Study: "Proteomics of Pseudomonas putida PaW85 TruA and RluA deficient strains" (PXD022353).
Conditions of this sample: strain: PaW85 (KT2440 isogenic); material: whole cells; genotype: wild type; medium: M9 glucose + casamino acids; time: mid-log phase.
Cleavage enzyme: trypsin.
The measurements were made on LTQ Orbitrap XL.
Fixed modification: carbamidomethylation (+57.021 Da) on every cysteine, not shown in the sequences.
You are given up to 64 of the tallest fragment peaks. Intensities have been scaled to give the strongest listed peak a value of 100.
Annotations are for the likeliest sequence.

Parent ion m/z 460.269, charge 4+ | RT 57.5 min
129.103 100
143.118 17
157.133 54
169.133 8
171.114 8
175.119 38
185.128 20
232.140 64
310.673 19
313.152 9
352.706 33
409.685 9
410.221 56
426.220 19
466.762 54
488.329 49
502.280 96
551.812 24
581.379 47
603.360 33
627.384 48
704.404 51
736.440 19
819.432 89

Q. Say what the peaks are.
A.
175.119  y1 +R
488.329  y4 +GKK
603.360  y5 +D
704.404  y6 +T
352.706  y6^2
819.432  y7 +D
410.221  y7^2
466.762  y8^2 +I
502.280  y9^2 +A
551.812  y10^2 +V
736.440  b7
310.673  b6-NH3^2
143.118  int(VA-CO)
157.133  int(AI-CO)
171.114  int(VA)
185.128  int(AI)
313.152  int(PNT)

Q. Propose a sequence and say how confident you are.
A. VKPNTPVVAIDTDGKKR [0.98]

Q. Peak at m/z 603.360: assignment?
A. The peak at m/z 603.360 is assigned to y5, which represents the last 5 residues (DGKKR), charge 1+.